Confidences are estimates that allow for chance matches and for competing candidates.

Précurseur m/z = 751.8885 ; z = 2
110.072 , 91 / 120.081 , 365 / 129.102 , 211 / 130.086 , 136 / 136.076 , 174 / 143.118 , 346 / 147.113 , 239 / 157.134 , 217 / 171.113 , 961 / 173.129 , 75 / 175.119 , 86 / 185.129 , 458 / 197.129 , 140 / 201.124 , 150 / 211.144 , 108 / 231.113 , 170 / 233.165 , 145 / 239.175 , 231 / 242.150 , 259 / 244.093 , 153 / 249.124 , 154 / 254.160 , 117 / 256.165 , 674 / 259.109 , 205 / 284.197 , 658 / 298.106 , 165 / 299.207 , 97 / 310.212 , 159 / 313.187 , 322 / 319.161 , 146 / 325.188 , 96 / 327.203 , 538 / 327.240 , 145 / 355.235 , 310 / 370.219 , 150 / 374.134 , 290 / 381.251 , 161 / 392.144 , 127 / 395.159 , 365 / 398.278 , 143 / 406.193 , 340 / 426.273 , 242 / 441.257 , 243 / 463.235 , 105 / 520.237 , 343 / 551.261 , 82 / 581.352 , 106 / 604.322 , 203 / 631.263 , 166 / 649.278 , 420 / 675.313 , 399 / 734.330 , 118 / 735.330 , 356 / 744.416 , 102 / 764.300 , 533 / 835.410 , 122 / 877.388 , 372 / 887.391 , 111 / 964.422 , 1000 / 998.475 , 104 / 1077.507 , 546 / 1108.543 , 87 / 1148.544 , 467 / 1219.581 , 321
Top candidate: VALAALSIDENSGDK
Est. probability: 99%
Modifications: none
Theoretical neutral mass: 1501.7624 Da
Precursor mass error: +0.0 ppm
Intensity explained: 62%
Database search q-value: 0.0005
Source protein: LOW QUALITY PROTEIN: CLIP-associating protein (LOC118280082, A0A9R0F4G4)
Protein's organism: Spodoptera frugiperda
Measured neutral mass: 1501.762 Da
Order taken from the database: V1-A2, G13-D14
Assignments:
964.42	y9
171.11	b2
256.17	int. ALA
284.20	b3
1077.51	y10
327.20	int. ALAA
764.30	y7
1148.54	y11
185.13	int. AL
649.28	y6
877.39	y8
143.12	a2
520.24	y5
406.19	y4
1219.58	y12
355.24	b4
426.27	b5
147.11	y1
157.13	int. AL-CO
129.10	y1-H2O
631.26	y6-H2O
244.09	int. EN
201.12	int. LS
319.16	y3
327.24	a4
398.28	a5
130.09	y1-NH3
173.13	int. LS-CO

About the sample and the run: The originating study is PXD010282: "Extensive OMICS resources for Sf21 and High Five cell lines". The study's record names Spodoptera frugiperda and Trichoplusia ni. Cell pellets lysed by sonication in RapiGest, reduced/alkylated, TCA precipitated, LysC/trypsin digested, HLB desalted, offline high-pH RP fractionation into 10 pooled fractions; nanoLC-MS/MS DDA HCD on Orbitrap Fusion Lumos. Sample details: strain: Sf21; material: cells; extract: tryptic peptides, high pH reversed-phase prefractionated; method: MaxQuant Andromeda peak list, HCD FTMS. Proteins were cut into peptides with trypsin. These are deconvoluted peaks, so an ion of higher charge, the precursor included, can appear at its 1+ m/z.